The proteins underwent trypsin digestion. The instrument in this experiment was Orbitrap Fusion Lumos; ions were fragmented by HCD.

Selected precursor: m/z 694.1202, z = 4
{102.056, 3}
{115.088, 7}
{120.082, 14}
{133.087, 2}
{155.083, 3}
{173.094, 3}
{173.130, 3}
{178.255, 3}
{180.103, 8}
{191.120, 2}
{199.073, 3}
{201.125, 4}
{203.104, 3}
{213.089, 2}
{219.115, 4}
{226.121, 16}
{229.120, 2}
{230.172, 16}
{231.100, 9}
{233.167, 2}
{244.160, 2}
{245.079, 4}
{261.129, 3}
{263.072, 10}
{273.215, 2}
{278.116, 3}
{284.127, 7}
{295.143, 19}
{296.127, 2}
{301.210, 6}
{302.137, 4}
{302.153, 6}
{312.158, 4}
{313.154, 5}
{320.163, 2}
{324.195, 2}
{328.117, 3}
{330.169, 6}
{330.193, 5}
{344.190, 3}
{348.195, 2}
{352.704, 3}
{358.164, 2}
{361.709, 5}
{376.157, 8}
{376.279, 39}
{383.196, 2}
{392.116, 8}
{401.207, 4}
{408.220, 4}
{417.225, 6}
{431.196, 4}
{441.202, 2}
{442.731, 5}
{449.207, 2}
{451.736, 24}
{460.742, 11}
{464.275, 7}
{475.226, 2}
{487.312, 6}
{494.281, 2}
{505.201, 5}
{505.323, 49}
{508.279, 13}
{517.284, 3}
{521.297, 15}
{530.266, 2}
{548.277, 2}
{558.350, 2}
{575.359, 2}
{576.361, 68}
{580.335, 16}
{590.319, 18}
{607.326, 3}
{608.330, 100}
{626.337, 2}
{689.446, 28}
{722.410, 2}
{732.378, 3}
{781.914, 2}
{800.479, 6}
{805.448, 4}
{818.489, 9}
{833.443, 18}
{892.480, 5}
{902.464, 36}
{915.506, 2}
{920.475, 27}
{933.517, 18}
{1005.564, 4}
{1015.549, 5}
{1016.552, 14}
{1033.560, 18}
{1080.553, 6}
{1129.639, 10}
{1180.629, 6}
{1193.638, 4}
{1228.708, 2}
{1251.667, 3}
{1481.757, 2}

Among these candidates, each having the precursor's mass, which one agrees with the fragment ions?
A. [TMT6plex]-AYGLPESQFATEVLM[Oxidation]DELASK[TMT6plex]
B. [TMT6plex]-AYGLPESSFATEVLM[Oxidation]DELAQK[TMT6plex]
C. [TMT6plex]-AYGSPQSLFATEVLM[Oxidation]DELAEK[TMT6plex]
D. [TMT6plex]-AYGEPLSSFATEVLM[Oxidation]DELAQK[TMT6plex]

C, sequence [TMT6plex]-AYGSPQSLFATEVLM[Oxidation]DELAEK[TMT6plex]. The b and y ion matches total 4 for A, 4 for B, 18 for C and 4 for D.

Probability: 0.99
Identified fragments: 102.056 imm E, 120.082 imm F, 155.083 internal-AT-H2O, 173.094 internal-AT, 173.130 internal-SL-CO, 191.120 internal-FA-CO, 201.125 internal-SL, 203.104 internal-TE-CO, 213.089 internal-TE-H2O, 219.115 internal-FA, 226.121 internal-PQ, 229.120 internal-EV, 230.172 tag ion, 231.100 internal-TE, 244.160 y2-H2O^2+, 245.079 internal-DE, 261.129 internal-LM[Oxidation], 263.072 internal-M[Oxidation]D, 273.215 a1, 284.127 internal-ATE-H2O, 295.143 internal-SPQ-H2O, 301.210 b1, 302.137 internal-ATE, 302.153 internal-FAT-H2O, 312.158 internal-TEV-H2O, 313.154 internal-SPQ, 320.163 internal-FAT, 330.169 internal-TEV, 348.195 internal-SLF, 358.164 internal-DEL, 376.157 internal-LM[Oxidation]D, 376.279 y1, 392.116 internal-M[Oxidation]DE, 401.207 internal-ATEV, 449.207 internal-FATE, 464.275 b2, 475.226 internal-VLM[Oxidation]D, 487.312 y2-H2O, 505.201 internal-LM[Oxidation]DE, 505.323 y2, 521.297 b3, 558.350 y3-H2O, 576.361 y3, 580.335 a4, 590.319 b4-H2O, 608.330 b4, 689.446 y4, 800.479 y5-H2O, 805.448 a6, 818.489 y5, 833.443 b6, 892.480 a7, 902.464 b7-H2O, 915.506 y6-H2O, 920.475 b7, 933.517 y6, 1005.564 a8, 1015.549 b8-H2O, 1016.552 y7-CH4SO, 1033.560 b8, 1080.553 y7, 1129.639 y8-CH4SO, 1180.629 b9, 1193.638 y8, 1228.708 y9-CH4SO, 1251.667 b10, 1481.757 b12